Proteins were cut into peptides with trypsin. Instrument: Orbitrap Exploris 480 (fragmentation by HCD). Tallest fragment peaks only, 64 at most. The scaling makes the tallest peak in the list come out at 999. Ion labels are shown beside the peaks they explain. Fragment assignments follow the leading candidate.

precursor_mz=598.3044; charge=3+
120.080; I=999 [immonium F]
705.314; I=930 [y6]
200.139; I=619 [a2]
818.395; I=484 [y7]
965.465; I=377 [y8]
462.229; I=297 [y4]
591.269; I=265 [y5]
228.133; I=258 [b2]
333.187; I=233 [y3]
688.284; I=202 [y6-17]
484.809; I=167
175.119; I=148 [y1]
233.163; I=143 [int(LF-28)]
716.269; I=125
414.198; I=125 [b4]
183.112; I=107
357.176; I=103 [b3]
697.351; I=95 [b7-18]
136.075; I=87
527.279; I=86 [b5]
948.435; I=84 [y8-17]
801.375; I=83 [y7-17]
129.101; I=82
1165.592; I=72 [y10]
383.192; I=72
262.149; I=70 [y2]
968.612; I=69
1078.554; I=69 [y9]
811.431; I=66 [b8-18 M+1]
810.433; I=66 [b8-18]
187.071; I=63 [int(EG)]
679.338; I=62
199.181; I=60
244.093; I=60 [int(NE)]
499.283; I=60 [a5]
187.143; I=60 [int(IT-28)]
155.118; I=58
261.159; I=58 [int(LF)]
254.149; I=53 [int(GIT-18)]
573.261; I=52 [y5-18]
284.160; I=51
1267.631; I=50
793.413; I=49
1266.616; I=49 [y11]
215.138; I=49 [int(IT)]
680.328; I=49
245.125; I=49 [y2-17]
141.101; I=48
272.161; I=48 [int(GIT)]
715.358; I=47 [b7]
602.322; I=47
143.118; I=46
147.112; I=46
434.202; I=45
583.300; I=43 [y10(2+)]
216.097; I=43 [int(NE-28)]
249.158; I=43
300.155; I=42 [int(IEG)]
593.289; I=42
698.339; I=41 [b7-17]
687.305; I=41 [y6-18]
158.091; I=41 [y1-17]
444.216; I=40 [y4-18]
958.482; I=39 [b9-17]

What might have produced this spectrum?
NIEGITSLFINEEASR (prob. 99%)

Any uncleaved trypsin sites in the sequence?
There are none.

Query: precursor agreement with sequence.
We calculate m/z 598.3074, so the error is -5.0 ppm.